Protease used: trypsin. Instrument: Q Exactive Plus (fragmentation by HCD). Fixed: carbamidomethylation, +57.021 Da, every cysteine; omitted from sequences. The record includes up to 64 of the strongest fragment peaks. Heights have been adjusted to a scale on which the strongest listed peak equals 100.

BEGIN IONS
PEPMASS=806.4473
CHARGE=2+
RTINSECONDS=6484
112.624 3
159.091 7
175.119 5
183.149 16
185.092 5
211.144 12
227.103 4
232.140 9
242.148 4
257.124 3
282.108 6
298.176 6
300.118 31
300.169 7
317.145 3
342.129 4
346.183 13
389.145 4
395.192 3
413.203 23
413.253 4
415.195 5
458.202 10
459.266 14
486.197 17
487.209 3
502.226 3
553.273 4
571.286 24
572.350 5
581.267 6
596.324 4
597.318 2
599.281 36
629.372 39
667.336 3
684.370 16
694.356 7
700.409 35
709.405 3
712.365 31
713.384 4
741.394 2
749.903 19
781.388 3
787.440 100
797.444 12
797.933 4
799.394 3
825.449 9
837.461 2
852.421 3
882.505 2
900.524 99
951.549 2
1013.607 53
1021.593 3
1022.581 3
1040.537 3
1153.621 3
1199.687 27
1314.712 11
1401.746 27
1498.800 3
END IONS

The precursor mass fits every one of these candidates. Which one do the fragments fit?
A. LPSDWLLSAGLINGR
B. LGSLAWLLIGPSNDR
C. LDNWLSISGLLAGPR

Answer: A

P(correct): 99%
Fragment ions:
787.44: y8
900.52: y9
1013.61: y10
629.37: y6
599.28: b5
700.41: y7
712.37: b6
300.12: int PSD
1401.75: y13
1199.69: y11
571.29: a5
413.20: b4
749.90: y14^2+
486.20: int PSDW
183.15: a2
684.37: a6
459.27: y4
346.18: y3
211.14: b2
797.44: precursor-18^2+
1314.71: y12
825.45: b7
232.14: y2
300.17: int WL
159.09: Imm-W
694.36: b6-18
298.18: b3
282.11: int PSD-18
581.27: b5-18
415.20: int DWL
185.09: int PS
175.12: y1
572.35: y5
389.15: int SDW
797.93: precursor-17^2+
413.25: int WLL
242.15: int AGL
1498.80: y14
395.19: b4-18
1040.54: b10
1153.62: b11
502.23: int SDWL
741.39: y14-17^2+
Likely interfering peptide: QAADTPEIQQLQQQVAENPEDAALATQLALQLHQVGR, 5+, precursor 805.41. Ions: y5 596.32, y6 709.41, y7 837.46, y9 1021.59